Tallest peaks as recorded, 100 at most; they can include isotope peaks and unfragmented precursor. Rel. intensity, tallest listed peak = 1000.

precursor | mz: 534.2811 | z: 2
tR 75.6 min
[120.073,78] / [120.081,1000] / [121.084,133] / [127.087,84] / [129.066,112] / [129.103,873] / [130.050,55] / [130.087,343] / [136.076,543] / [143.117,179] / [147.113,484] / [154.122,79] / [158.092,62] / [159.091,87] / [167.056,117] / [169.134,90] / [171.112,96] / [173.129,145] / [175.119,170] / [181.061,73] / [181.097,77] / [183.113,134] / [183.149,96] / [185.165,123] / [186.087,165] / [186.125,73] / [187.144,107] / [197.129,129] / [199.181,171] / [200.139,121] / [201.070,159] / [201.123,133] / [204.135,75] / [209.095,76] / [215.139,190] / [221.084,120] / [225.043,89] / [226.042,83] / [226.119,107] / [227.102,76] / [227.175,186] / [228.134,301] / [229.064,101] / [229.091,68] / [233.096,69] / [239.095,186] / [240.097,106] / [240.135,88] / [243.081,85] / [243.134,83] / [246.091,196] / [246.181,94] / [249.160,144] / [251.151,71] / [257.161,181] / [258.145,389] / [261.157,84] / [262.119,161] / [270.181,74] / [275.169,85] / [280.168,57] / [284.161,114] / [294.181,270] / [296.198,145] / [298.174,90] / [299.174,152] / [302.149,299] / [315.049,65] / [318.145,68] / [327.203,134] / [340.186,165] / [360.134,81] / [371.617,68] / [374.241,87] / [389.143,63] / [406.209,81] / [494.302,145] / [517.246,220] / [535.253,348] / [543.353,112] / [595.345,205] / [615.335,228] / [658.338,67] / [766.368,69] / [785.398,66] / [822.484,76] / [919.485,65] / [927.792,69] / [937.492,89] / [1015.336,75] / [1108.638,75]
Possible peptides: {"MNNLTSIFK": 0.98}
Precursor error: -0.4 ppm
Matched intensity: 29%
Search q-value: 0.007
Peak identities: 120.08 imm F, 121.08 imm F iso1, 129.10 y1-18, 130.09 y1-17, 147.11 y1, 229.06 b2-17, 246.09 b2, 294.18 y2, 298.17 y5(2+), 360.13 b3, 494.30 y4, 595.35 y5, 919.49 y8-17

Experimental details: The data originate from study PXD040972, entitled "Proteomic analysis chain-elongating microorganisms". Sample conditions: organism: Clostridium kluyveri-dominated enrichment culture; material: cell pellet; medium: mineral medium. Enzymatic digestion was performed using trypsin. The peptide ions were fragmented by HCD; the mass spectrometer was Q Exactive.